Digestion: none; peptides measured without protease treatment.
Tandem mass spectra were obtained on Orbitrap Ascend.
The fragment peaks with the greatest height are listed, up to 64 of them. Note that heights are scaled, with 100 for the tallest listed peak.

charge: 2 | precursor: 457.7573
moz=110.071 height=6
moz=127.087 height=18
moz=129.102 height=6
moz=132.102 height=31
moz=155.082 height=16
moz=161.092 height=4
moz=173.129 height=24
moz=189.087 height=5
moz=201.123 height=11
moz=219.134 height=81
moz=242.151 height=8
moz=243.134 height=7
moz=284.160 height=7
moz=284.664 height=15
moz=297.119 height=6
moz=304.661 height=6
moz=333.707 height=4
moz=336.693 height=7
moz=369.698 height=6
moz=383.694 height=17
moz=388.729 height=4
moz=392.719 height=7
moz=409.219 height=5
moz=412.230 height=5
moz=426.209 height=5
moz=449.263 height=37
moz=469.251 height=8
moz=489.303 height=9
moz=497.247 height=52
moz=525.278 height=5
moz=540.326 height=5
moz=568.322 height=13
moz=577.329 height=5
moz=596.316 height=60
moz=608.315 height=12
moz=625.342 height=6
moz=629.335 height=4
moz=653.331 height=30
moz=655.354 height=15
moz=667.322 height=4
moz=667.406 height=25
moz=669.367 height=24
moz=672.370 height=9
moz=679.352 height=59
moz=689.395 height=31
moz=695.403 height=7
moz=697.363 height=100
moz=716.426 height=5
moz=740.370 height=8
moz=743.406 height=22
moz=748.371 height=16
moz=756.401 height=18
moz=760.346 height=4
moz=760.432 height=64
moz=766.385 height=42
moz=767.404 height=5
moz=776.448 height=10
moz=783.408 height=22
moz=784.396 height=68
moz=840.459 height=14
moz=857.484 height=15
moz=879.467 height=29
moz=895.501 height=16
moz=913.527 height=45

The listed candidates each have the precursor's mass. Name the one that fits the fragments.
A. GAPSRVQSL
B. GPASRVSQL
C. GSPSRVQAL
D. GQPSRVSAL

Answer: B
Counting the matched b and y ions gives 8 for A, 10 for B, 3 for C and 4 for D.

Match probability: 99%
Matched peaks: 127.087 [a2], 132.102 [y1], 155.082 [b2], 242.151 [y2-H2O], 243.134 [y2-NH3], 284.664 [b6++], 383.694 [b8-NH3++], 412.230 [internal PASR], 469.251 [b5], 540.326 [a6], 568.322 [b6], 655.354 [b7], 672.370 [y6-NH3], 689.395 [y6], 743.406 [y7-NH3], 760.432 [y7], 766.385 [b8-NH3], 783.408 [b8], 840.459 [y8-NH3], 857.484 [y8]